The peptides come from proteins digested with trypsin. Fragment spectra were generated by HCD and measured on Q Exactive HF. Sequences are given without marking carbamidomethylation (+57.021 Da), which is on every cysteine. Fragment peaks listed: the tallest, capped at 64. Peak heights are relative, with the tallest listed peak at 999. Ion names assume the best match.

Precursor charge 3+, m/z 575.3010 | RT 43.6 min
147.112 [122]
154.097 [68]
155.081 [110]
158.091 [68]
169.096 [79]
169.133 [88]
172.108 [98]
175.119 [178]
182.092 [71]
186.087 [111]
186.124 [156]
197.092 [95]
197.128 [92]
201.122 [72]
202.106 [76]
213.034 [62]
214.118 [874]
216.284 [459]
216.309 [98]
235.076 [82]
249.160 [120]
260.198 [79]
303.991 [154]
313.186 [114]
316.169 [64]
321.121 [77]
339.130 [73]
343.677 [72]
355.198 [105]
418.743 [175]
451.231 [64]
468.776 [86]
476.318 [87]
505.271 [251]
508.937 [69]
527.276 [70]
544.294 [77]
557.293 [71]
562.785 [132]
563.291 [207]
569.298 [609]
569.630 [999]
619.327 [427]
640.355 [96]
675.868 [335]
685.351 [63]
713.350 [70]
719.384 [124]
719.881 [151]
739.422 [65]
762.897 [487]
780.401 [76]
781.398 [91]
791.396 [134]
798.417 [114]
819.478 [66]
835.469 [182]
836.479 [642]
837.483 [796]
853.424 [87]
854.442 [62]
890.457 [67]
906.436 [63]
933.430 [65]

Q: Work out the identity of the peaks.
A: 175.119 (y1 +R), 451.231 (y3 +FE), 853.424 (y7), 505.271 (y8²⁺ +R), 562.785 (y9²⁺ +D), 619.327 (y10²⁺ +I), 675.868 (y11²⁺ +L), 719.384 (y12²⁺ +S), 762.897 (y13²⁺ +S), 508.937 (y13³⁺), 798.417 (y14²⁺ +A), 158.091 (y1-NH3), 182.092 (b2-H2O), 854.442 (b8-NH3), 172.108 (a2), 569.298 (precursor-H2O³⁺), 569.630 (precursor-NH3³⁺), 719.881 (y12²⁺ M+1)

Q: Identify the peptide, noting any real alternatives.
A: QASSLIDRPAPHFER - 0.99